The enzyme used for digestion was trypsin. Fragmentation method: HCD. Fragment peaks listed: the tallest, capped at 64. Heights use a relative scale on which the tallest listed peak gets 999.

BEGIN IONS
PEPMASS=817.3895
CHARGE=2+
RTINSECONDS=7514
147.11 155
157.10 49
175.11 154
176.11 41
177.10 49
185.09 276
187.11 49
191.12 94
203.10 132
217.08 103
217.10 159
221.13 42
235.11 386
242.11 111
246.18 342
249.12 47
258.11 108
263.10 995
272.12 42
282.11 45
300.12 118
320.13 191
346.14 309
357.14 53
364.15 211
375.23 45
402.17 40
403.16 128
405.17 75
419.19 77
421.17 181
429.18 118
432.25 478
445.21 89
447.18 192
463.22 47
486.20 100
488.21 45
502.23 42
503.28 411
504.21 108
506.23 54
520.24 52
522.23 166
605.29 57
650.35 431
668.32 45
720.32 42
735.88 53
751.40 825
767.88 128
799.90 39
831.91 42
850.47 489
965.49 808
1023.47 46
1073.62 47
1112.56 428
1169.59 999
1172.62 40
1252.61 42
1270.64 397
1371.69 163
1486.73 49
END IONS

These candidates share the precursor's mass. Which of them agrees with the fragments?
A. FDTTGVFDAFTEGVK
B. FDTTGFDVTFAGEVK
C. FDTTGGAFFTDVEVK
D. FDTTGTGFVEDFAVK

The answer is B. Matches (b and y ions) = 12 for A, 16 for B, 11 for C and 10 for D.

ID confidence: 99%
Peaks accounted for: 147.11 = y1, 246.18 = y2, 375.23 = y3, 432.25 = y4, 503.28 = y5, 650.35 = y6, 751.40 = y7, 850.47 = y8, 965.49 = y9, 1112.56 = y10, 1169.59 = y11, 1270.64 = y12, 1371.69 = y13, 263.10 = b2, 364.15 = b3, 522.23 = b5, 1252.61 = y12-H2O, 346.14 = b3-H2O, 447.18 = b4-H2O, 504.21 = b5-H2O, 235.11 = a2, 175.11 = TT-CO internal, 185.09 = TT-H2O internal, 203.10 = TT internal, 217.08 = DT internal, 221.13 = TF-CO internal, 249.12 = TF internal, 258.11 = AGE internal, 320.13 = GFD internal, 421.17 = TGFD internal, 463.22 = FDVT internal